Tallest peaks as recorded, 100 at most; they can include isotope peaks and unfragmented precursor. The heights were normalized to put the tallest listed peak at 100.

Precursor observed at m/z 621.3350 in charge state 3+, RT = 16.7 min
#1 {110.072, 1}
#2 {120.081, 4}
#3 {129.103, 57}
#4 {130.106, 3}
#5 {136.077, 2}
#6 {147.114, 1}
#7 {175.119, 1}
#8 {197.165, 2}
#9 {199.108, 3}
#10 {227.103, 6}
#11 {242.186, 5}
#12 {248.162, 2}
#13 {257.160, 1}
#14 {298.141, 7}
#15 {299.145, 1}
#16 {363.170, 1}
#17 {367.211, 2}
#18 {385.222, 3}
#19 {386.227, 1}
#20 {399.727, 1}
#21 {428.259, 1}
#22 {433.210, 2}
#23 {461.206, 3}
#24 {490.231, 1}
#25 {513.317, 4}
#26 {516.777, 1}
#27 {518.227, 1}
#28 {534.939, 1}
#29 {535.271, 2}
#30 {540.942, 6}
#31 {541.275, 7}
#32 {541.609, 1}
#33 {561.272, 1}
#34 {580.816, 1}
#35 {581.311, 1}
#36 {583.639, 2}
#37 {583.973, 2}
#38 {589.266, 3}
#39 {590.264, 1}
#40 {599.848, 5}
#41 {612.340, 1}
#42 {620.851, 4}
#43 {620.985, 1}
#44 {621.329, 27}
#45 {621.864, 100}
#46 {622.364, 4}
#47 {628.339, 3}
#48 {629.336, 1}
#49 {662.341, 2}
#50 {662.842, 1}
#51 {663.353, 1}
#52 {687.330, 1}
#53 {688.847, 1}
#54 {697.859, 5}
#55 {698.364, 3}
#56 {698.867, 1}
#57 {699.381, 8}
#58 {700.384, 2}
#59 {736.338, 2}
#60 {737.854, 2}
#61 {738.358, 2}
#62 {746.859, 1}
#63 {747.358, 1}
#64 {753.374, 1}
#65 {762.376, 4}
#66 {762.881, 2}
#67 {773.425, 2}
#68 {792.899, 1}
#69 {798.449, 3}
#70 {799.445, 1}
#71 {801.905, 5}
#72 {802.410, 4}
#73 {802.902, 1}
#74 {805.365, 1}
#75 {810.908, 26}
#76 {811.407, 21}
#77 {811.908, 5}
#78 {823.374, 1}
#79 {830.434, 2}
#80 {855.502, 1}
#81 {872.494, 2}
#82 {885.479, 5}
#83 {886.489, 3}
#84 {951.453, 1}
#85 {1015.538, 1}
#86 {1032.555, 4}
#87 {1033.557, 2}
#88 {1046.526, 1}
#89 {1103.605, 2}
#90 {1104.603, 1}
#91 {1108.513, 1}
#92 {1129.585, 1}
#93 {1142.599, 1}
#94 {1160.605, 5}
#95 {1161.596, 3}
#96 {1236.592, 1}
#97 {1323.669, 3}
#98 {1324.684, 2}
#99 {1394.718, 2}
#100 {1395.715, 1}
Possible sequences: {"IKPEAYGAFSVADKHTK": 0.99}
Modifications: none
Molecular formula: C85H132N22O25
Intensity explained: 59%
Bond coverage: 16 of 16
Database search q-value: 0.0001
Source protein: DUF458 domain-containing protein (SAMN02745219_03241, A0A1M6LTY2)
Measured neutral mass: 1860.983 Da
Residues the ladder does not order: none
Fragment annotation:
129.10 → y1-H2O
810.91 → y15++
811.41 → y15++ isotope
699.38 → y6
298.14 → int PEA
541.28 → y15+++ isotope
227.10 → int PE
540.94 → y15+++
1160.61 → y11
242.19 → b2
697.86 → y13++
885.48 → y8
801.91 → y15-H2O++
811.91 → y15++ 2nd isotope
762.38 → y14++
802.41 → y15-H2O++ isotope
1032.56 → y9
120.08 → immonium F
513.32 → y4
1323.67 → y12
199.11 → int PE-CO
798.45 → y7
698.36 → y13++ isotope
385.22 → y3
628.34 → y5
886.49 → y8 isotope
461.21 → int PEAY
130.11 → y1-H2O isotope
589.27 → int PEAYGA
1394.72 → y13
762.88 → y14++ isotope
1324.68 → y12 isotope
662.34 → y12++
136.08 → immonium Y
583.97 → y16+++ isotope
700.38 → y6 isotope
248.16 → y2
1033.56 → y9 isotope
367.21 → y3-H2O
1103.61 → y10
830.43 → b8
583.64 → y16+++
1395.72 → y13 isotope
110.07 → immonium H
541.61 → y15+++ 2nd isotope
662.84 → y12++ isotope
753.37 → y14-H2O++
299.15 → int PEA isotope
1142.60 → y11-H2O
399.73 → y7++
580.82 → y11++
1046.53 → b10-H2O
386.23 → y3 isotope
147.11 → y1
698.87 → y13++ 2nd isotope
590.26 → int PEAYGA isotope
1015.54 → y9-NH3
1104.60 → y10 isotope
518.23 → int PEAYG
516.78 → y9++
363.17 → int AYGA
688.85 → y13-H2O++
257.16 → y4++

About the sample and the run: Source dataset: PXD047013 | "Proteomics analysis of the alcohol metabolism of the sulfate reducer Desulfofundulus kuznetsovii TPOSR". Sample species: Desulfofundulus sp. TPOSR. Sample details: strain: TPOSR (DSM 110707); genome: GCF_011393055.1; material: cells; treatment: lactate (20 mM) as electron donor; time: mid-exponential phase. The proteins were cleaved with trypsin. MS/MS on Orbitrap Exploris 480, fragmentation by HCD.